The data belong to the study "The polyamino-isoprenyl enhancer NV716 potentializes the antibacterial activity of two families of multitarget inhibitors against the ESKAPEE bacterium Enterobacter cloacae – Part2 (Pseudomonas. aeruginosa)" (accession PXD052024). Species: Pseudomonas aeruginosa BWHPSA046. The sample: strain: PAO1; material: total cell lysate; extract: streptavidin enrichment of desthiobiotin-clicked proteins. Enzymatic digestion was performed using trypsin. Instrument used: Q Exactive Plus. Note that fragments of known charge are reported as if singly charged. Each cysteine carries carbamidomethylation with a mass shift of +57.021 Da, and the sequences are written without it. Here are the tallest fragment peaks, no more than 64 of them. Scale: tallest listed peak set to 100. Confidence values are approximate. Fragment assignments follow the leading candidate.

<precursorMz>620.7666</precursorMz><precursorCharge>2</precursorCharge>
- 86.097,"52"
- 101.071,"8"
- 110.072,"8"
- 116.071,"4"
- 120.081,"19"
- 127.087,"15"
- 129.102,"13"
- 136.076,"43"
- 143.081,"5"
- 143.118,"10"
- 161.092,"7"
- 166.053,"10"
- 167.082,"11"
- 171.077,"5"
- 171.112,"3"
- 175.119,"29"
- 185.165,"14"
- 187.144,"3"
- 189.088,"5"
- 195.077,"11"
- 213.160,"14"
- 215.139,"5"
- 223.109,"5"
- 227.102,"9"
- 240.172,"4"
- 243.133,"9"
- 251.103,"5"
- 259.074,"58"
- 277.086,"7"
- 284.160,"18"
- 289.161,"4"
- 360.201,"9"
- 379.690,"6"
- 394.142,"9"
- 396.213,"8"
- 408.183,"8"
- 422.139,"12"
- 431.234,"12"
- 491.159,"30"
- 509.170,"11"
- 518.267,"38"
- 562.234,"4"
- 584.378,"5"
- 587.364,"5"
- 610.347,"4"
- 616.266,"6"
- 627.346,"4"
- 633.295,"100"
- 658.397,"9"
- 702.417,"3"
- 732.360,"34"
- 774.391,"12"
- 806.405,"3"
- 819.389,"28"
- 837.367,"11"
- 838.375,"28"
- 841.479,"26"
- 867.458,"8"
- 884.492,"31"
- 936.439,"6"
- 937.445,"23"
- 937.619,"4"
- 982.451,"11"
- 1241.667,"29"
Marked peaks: imm(Q) = 101.071 | imm(Y) = 136.076 | int(AA) = 143.081 | y(1) = 175.119 | b(2)-CH4SO = 195.077 | int(YS-CO) = 223.109 | int(YS) = 251.103 | b(2) = 259.074 | y(2) = 289.161 | y(3) = 360.201 | a(3) = 394.142 | b(3) = 422.139 | y(4) = 431.234 | b(4)-H2O = 491.159 | b(4) = 509.170 | y(5) = 518.267 | y(6)-NH3 = 616.266 | y(6) = 633.295 | y(7) = 732.360 | y(8) = 819.389 | y(9) = 982.451
Suggested sequence: (-17.03)-QM(+15.99)YSVDSAANR
Probability: 99%
Chemical formula: C50H77N15O20S
Monoisotopic mass: 1239.5190 Da
Precursor error: -0.3 ppm
Intensity explained: 49%
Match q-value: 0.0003
Protein: Acetyltransferase PA5475 (PA5475, Q9HT95)
Precursor neutral mass: 1239.519 Da
Stretches of unproven order: Q1-M2